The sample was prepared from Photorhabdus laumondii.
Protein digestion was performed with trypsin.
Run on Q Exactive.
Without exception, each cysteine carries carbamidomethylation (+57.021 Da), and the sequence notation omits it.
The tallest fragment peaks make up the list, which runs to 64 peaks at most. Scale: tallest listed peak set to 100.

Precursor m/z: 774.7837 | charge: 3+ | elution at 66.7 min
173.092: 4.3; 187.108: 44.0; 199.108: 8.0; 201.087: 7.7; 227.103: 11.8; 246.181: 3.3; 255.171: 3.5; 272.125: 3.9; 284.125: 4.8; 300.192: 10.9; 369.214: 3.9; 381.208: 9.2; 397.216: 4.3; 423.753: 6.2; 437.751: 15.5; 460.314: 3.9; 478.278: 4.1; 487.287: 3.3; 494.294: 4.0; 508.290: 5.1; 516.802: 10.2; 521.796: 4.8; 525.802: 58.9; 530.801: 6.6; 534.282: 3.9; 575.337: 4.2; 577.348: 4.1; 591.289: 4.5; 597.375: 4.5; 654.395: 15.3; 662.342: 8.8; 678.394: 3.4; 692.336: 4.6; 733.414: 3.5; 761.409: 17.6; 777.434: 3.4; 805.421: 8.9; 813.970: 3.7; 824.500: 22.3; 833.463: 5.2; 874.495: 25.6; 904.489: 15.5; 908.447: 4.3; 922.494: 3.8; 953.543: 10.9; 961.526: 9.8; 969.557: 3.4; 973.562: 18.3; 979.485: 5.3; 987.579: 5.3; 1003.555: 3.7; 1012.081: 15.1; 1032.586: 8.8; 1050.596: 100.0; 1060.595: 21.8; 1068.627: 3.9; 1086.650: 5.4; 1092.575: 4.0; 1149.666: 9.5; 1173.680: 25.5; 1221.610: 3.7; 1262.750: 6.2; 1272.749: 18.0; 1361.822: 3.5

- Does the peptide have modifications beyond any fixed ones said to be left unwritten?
  No, none.

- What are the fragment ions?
  y2 +VK (246.18), y4 +TL (460.31), y5 +H (597.38), y6 +G (654.40), y8 +GI (824.50), y9 +E (953.54), y10 +P (1050.60), y10^2 (525.80), y11 +V (1149.67), y11^2 (575.34), y12 +L (1262.75), y13 +V (1361.82), y15^2 +HQ (813.97), y18^2 +PWL (1012.08), y19^2 +L (1068.63), b2 +SV (187.11), b3 +L (300.19), b7 (833.46), b8 +Q (961.53), b9 +V (1060.60), b9^2 (530.80), b10 +L (1173.68), b11 +V (1272.75), y10-H2O (1032.59), y10-H2O^2 (516.80), b6-H2O (678.39), b9-H2O^2 (521.80), PE-CO internal (199.11), PE internal (227.10), PEG internal (284.13), LHQV internal (478.28), PWLH internal (534.28), PEGIGH internal (591.29), PWLHQ internal (662.34), PWLHQV internal (761.41)

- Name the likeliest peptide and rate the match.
  SVLPWLHQVLVPEGIGHTLVK, probability 0.99

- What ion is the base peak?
  The ion y10 gives the peak at m/z 1050.596; it corresponds to the last 10 residues (PEGIGHTLVK), charge 1+.

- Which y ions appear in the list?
  y2, y4, y5, y6, y8, y9, y10, y11, y12, y13, y15, y18 and y19.

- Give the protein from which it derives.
  Ribosomal RNA large subunit methyltransferase J (rlmJ, A0A6L9JST6), residues 255 to 275.